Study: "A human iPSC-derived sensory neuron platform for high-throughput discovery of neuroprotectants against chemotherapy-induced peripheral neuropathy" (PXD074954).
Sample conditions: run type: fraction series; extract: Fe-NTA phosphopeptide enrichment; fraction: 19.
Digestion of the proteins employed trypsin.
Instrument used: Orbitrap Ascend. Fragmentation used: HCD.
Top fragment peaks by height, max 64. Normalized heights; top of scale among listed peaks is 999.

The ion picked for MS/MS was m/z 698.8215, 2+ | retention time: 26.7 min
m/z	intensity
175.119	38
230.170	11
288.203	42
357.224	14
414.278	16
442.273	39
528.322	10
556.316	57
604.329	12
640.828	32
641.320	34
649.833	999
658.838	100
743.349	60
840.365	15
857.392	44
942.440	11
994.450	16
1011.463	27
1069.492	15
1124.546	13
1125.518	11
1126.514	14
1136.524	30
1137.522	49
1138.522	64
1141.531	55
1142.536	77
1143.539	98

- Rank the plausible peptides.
  1. [TMTpro]-HNPC[Carbamidomethyl]ES[Phospho]LR | 0.99

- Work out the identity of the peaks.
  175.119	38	y1
230.170	11	?
288.203	42	y2
357.224	14	y3-98
414.278	16	a1
442.273	39	b1
528.322	10	a2
556.316	57	b2
604.329	12	?
640.828	32	?
641.320	34	?
649.833	999	prec-98^2+
658.838	100	?
743.349	60	y6-98
840.365	15	?
857.392	44	y7-98
942.440	11	b5
994.450	16	?
1011.463	27	b6-98
1069.492	15	?
1124.546	13	b7-98
1125.518	11	?
1126.514	14	?
1136.524	30	?
1137.522	49	?
1138.522	64	?
1141.531	55	?
1142.536	77	?
1143.539	98	?